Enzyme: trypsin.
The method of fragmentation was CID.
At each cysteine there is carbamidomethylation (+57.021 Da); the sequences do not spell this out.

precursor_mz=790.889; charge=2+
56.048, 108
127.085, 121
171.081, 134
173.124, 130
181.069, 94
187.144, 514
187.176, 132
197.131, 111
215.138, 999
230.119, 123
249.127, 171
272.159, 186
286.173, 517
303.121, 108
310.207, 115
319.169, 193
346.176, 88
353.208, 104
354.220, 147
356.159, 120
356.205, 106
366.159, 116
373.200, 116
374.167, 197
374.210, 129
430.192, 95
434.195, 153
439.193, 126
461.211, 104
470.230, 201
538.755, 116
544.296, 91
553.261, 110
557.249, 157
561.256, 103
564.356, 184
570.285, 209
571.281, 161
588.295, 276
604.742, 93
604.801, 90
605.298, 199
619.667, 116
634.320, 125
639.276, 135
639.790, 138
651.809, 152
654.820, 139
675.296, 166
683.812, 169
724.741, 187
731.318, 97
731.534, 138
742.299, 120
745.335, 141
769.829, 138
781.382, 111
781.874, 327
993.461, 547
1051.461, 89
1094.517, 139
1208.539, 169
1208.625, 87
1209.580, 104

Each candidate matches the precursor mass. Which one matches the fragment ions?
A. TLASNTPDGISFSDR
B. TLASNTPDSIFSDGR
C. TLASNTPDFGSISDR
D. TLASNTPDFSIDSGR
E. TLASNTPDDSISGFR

D, that is, TLASNTPDFSIDSGR. b and y ions that find a matching peak: 8 for A, 9 for B, 9 for C, 11 for D and 8 for E.

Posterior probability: 99%
Annotation: 187.14 is a(2)+, 197.13 is b(2)-H2O+, 215.14 is b(2)+, 272.16 is internal LAS, 286.17 is b(3)+, 319.17 is y(3)+, 374.17 is internal ASNT, 434.20 is y(4)+, 470.23 is b(5)-NH3+, 538.76 is y(10)-H2O++, 570.29 is b(6)-H2O+, 571.28 is b(6)-NH3+, 588.30 is b(6)+, 634.32 is y(6)+, 639.79 is y(12)-NH3++, 675.30 is y(13)-NH3++, 683.81 is y(13)++, 781.38 is y(7)+, 781.87 is p-H2O++, 993.46 is y(9)+, 1094.52 is y(10)+, 1208.54 is y(11)+